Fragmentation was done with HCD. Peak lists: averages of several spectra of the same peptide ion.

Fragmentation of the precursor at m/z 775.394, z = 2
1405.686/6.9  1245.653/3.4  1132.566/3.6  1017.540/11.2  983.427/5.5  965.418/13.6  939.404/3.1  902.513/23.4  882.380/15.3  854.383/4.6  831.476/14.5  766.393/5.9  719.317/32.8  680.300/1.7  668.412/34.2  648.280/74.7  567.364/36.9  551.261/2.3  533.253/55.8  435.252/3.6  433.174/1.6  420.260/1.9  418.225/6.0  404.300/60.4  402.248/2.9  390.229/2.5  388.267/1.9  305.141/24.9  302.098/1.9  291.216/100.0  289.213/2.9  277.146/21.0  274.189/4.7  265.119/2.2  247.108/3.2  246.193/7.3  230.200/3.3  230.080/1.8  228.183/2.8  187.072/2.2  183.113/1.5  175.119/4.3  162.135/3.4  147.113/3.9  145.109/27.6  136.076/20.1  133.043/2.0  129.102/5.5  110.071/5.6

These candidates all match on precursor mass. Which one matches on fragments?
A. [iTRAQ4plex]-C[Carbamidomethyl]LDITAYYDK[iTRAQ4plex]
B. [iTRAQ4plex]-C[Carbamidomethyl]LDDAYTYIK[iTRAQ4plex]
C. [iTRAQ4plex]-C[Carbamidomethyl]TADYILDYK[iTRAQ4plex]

Option B.

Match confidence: 0.99
Fragment matches:
y1: 291.216
b4: 648.280
y2: 404.300
b3: 533.253
y3: 567.364
y4: 668.412
b5: 719.317
whole tag: 145.109
b1: 305.141
y6: 902.513
a1: 277.146
imm. Y: 136.076
b6: 882.380
y5: 831.476
b7-H2O: 965.418
y7: 1017.540
b2: 418.225
precursor-H2O^2: 766.393
b7: 983.427
y1-NH3: 274.189
a6: 854.383
y8: 1132.566
y9: 1245.653
int. YT-H2O: 247.108
a2: 390.229
int. YT: 265.119
int. DA: 187.072
imm. C(cam): 133.043
int. DDA: 302.098